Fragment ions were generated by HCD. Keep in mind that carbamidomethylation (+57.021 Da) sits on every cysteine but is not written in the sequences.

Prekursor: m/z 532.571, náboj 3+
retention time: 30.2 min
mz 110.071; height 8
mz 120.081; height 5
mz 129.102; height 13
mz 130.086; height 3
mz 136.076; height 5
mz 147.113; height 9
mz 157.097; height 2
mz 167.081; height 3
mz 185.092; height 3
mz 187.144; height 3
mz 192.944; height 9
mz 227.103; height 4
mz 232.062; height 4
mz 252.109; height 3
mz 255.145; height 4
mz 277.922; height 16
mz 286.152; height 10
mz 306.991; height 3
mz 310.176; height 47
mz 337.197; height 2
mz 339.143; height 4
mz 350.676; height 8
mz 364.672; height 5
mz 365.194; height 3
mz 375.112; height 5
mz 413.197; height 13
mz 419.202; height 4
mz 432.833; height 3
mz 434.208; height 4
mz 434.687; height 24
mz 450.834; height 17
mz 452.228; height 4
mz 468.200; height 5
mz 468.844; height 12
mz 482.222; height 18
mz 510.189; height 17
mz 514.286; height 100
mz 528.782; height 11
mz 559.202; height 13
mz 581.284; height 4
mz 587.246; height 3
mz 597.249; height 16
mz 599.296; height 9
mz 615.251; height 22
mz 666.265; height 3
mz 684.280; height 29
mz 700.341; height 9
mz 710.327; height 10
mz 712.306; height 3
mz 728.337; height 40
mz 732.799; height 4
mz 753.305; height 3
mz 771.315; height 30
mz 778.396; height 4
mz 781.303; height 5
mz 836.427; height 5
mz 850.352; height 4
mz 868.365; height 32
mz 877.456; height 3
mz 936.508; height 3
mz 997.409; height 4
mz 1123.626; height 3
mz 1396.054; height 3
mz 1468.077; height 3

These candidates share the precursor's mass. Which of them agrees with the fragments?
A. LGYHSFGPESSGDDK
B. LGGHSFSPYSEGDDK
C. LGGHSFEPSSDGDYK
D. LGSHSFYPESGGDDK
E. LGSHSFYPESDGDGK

Best fit: C
Matching the b and y ions to the spectrum gives 1 for A, 5 for B, 15 for C, 1 for D and 1 for E.

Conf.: confident
Fragment ions:
310.176,y2+
728.337,b7+
868.365,y8+
771.315,y7+
684.280,y6+
434.687,y8++
482.222,y4+
597.249,y5+
559.202,int PSSDGD
413.197,b8++
129.102,y1-H2O+
710.327,b7-H2O+
599.296,b6+
700.341,a7+
147.113,y1+
110.071,H immonium
375.112,int SDGD
136.076,Y immonium
120.081,F immonium
364.672,b7++
452.228,b5+
850.352,y8-H2O+
339.143,int GGHS
581.284,b6-H2O+
732.799,y14-H2O++
227.103,int EP
997.409,y9+
753.305,y7-H2O+
252.109,int GGH
365.194,b4+
666.265,y6-H2O+
185.092,int PS
130.086,y1-NH3+
167.081,int PS-H2O
337.197,a4+
157.097,int PS-CO